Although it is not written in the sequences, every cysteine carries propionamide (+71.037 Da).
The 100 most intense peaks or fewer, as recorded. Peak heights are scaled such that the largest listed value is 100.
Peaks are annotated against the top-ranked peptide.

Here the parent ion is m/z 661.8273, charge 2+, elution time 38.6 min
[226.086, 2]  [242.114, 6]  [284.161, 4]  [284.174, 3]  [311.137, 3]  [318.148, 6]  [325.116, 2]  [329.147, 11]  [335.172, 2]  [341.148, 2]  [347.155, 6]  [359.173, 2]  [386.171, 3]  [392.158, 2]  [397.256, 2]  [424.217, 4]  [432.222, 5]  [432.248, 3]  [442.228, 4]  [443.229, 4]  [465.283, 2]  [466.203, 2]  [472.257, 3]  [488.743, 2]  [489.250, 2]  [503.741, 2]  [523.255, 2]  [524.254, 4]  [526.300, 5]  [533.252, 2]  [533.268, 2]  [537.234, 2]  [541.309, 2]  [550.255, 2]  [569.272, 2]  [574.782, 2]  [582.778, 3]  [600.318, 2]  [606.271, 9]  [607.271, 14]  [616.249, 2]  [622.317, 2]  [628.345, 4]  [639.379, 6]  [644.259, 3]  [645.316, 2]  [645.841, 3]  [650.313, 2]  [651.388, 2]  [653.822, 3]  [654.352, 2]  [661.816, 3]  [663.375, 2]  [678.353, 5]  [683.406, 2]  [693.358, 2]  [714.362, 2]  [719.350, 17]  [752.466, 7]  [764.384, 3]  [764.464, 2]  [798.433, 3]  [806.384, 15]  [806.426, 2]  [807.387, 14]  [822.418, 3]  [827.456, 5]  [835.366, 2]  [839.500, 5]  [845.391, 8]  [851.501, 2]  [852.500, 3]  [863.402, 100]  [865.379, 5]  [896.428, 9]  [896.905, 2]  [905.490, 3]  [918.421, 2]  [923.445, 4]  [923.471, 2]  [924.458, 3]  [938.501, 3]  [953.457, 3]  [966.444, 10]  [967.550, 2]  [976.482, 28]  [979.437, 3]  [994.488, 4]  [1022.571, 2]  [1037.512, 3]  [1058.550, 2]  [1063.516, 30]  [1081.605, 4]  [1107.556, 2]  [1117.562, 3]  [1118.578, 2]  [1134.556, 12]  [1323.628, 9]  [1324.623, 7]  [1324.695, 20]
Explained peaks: [(242.114, "b3-18"), (329.147, "b4-18"), (347.155, "b4"), (359.173, "int LCA"), (432.222, "y4"), (442.228, "b5-18"), (488.743, "y9^2"), (523.255, "y10-18^2"), (606.271, "y5"), (719.350, "y6"), (806.384, "y7"), (807.387, "y7 13C"), (845.391, "y8-18"), (863.402, "y8"), (976.482, "y9"), (1063.516, "y10"), (1134.556, "y11")]
ID: TSASIGSLCADAR
Conf.: 99%
Molecular formula: C52H91N17O21S | Theoretical neutral mass: 1321.6296 Da | Precursor error: +7.9 ppm | Share of listed intensity explained: 48% | Source protein: Myelin proteolipid protein (PLP1, P60201) | Location: 193-205 | Neutral mass: 1321.640 Da | Residues the ladder does not order: T1-S2, A10-R13

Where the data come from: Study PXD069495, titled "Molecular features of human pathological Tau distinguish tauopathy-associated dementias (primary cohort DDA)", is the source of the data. The material is from Homo sapiens. Enzymatic digestion was performed using trypsin. Spectra were acquired on timsTOF Pro.